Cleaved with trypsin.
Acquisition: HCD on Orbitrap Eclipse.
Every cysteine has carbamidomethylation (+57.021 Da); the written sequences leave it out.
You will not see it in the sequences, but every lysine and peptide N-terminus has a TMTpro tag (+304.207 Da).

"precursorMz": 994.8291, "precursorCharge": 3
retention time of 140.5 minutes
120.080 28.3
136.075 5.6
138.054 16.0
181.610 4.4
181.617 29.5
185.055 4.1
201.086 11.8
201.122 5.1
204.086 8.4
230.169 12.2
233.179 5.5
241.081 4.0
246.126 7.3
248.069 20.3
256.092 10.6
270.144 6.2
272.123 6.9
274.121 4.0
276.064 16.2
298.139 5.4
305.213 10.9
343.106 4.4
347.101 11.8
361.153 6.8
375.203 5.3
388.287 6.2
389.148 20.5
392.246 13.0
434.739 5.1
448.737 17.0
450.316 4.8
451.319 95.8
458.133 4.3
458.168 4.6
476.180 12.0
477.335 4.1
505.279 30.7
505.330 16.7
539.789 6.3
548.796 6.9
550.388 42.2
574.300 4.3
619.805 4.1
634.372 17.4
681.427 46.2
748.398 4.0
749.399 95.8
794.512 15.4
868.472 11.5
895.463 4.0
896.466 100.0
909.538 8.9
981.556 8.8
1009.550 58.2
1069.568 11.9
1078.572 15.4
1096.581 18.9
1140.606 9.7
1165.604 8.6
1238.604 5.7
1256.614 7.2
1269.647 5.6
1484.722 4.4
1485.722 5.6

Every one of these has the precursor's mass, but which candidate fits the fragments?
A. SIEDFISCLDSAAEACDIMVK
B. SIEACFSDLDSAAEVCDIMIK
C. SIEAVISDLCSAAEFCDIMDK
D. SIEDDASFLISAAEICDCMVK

Best fit: A

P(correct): 99%
Interpreted peaks: 120.08 Imm-F; 201.09 int. AE; 201.12 int. IS; 246.13 int. CL-CO; 248.07 int. SC; 272.12 int. AAE; 274.12 int. CL; 276.06 int. CD; 305.21 tag ion; 347.10 int. ACD; 361.15 int. ISC; 389.15 int. CLD; 392.25 b1; 451.32 y1; 476.18 int. SCLD; 477.34 a2; 505.33 b2; 550.39 y2; 634.37 b3; 681.43 y3; 749.40 b4; 794.51 y4; 868.47 a5; 896.47 b5; 909.54 y5; 981.56 a6; 1009.55 b6; 1069.57 y6; 1078.57 b7-H2O; 1096.58 b7; 1140.61 y7; 1238.60 b8-H2O; 1256.61 b8; 1269.65 y8; 1484.72 b10; 1485.72 b10+i